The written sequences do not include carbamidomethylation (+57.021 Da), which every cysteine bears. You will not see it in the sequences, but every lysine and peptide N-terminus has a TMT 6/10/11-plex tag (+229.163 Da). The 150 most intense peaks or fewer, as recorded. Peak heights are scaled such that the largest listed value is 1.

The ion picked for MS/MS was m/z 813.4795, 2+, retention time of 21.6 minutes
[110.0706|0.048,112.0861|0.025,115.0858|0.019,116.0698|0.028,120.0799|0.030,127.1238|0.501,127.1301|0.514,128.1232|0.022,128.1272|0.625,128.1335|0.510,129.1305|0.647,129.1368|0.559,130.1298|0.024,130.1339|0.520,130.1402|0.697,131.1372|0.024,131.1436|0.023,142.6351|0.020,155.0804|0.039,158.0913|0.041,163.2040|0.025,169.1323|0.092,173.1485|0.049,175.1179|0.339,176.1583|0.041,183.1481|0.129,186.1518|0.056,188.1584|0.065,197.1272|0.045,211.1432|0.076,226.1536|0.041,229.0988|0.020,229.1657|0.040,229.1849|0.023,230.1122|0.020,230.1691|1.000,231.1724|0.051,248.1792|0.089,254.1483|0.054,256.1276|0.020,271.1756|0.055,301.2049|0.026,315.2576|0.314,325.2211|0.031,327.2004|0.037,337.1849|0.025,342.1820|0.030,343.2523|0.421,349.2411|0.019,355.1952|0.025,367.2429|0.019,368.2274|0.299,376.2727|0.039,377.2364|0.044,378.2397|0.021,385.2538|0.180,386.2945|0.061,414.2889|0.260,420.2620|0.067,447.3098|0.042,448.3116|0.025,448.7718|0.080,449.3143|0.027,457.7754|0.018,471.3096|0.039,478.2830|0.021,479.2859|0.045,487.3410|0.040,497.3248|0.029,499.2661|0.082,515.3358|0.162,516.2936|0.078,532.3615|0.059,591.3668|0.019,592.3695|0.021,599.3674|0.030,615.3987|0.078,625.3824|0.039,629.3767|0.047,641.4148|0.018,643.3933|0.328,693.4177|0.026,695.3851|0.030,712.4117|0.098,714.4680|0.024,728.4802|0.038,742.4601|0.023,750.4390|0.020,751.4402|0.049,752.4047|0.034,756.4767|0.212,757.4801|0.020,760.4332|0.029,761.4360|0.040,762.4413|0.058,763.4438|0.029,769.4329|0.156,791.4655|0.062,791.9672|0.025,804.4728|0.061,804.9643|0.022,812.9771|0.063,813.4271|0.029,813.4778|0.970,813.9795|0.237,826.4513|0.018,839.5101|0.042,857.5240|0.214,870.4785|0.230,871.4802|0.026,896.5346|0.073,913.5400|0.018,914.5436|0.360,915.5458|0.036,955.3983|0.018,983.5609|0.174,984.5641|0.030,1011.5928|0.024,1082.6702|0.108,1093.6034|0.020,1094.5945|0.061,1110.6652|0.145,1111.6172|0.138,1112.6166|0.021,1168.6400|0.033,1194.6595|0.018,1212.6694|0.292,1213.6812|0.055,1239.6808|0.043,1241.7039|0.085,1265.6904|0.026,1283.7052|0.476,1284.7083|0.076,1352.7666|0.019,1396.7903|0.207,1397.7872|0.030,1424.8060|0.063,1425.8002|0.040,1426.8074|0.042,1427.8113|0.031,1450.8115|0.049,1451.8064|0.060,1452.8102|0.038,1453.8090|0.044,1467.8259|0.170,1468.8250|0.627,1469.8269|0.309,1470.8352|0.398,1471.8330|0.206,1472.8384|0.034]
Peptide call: LATQLTGPVMPIR 99%
Modifications: only the fixed ones
Molecular formula: C70[13C]4H129N18[15N]O19S
Calculated mass: 1624.9537 Da
Error: -5.7 ppm
Cleavages seen: 11 of 12
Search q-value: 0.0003
Marked peaks: y1 175.1179 | y3 385.2538 | y4 516.2936 | y6 712.4117 | y7 769.4329 | y8 870.4785 | y9 983.5609 | y10 1111.6172 | y11 1212.6694 | y12 1283.7052 | b1 343.2523 | b2 414.2889 | b3 515.3358 | b4 643.3933 | b5 756.4767 | b6 857.5240 | b7 914.5436 | b8 1011.5928 | b9 1110.6652 | b10 1241.7039 | y1-17 158.0913 | y2-17 271.1756 | y3-18 367.2429 | y3-17 368.2274 | y4-17 499.2661 | y6-17 695.3851 | y7-17 752.4047 | y10-18 1093.6034 | y10-17 1094.5945 | y11-18 1194.6595 | y12-18 1265.6904 | b3-18 497.3248 | b4-18 625.3824 | b6-18 839.5101 | b7-18 896.5346 | a1 315.2576 | a2 386.2945 | a3 487.3410 | a4 615.3987 | a5 728.4802 | a9 1082.6702 | prec-18^2+ 804.4728 | prec-17^2+ 804.9643 | prec^2+ 813.4778 | int(GP) 155.0804 | int(PV-28) 169.1323 | int(PI-28) 183.1481 | int(PV) 197.1272 | int(PI) 211.1432 | int(MP) 229.0988 | int(TQ) 230.1122 | int(GPV) 254.1483 | int(TGP) 256.1276 | int(MPI) 342.1820 | int(TGPV) 355.1952 | imm(R-17) 112.0861 | intact tag 230.1691 | reporter 127.1238 | reporter 127.1301 | reporter 128.1232 | reporter 128.1272 | reporter 128.1335 | reporter 129.1305 | reporter 129.1368 | reporter 130.1298 | reporter 130.1339 | reporter 130.1402 | reporter 131.1372 | reporter 131.1436 | intact tag M+1 231.1724 | b5 M+1 757.4801 | prec^2+ M+1 813.9795 | y8 M+1 871.4802 | b7 M+1 915.5458 | y9 M+1 984.5641 | y10 M+1 1112.6166 | y11 M+1 1213.6812 | y12 M+1 1284.7083

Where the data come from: Cleavage enzyme: trypsin. The fragmentation method was HCD.